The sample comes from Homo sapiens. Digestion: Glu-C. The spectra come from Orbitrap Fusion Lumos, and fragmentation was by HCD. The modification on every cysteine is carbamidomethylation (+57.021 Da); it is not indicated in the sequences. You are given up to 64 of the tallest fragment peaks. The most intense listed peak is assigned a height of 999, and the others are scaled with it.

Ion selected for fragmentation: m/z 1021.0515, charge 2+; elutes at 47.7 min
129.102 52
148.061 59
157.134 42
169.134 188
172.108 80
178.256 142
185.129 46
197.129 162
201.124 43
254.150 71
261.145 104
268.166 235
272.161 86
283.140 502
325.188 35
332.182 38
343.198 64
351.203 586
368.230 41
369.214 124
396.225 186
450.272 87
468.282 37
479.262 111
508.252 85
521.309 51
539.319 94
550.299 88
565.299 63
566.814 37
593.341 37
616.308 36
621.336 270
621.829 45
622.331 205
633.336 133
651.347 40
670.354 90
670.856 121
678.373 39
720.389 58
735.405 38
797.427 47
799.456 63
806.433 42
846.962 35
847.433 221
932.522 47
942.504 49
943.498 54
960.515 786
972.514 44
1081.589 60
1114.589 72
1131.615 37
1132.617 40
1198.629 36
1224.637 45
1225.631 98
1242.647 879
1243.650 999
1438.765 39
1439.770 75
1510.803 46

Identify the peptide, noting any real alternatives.
LPGQPGAPELPGQPVATVALE [98%]

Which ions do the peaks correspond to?
y1 = 148.061, int(VAT-H2O) = 254.150, y2 = 261.145, b3 = 268.166, int(VAT) = 272.161, int(PGQ) = 283.140, int(QPV) = 325.188, y3 = 332.182, int(ATVA) = 343.198, a4 = 368.230, int(PVAT) = 369.214, b4 = 396.225, int(PVATV) = 468.282, int(PGQPV) = 479.262, int(PGQPGA) = 508.252, int(PVATVA) = 539.319, b6 = 550.299, int(PGAPEL) = 565.299, a7 = 593.341, b7 = 621.336, y8 = 799.456, b9 = 847.433, a10 = 932.522, b10-H2O = 942.504, b10-NH3 = 943.498, b10 = 960.515, y11 = 1081.589, b12 = 1114.589, b13-H2O = 1224.637, b13-NH3 = 1225.631, b13 = 1242.647, b13 M+1 = 1243.650, b15 = 1438.765

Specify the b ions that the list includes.
b3, b4, b6, b7, b9, b10, b12, b13 and b15.

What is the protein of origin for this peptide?
Protein SON (SON, P18583), residues 632 to 652.

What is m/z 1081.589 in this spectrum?
The signal at m/z 1081.589 is annotated y11: the last 11 residues (PGQPVATVALE), charge 1+.

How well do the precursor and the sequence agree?
Expected m/z 1021.0519; deviation -0.3 ppm.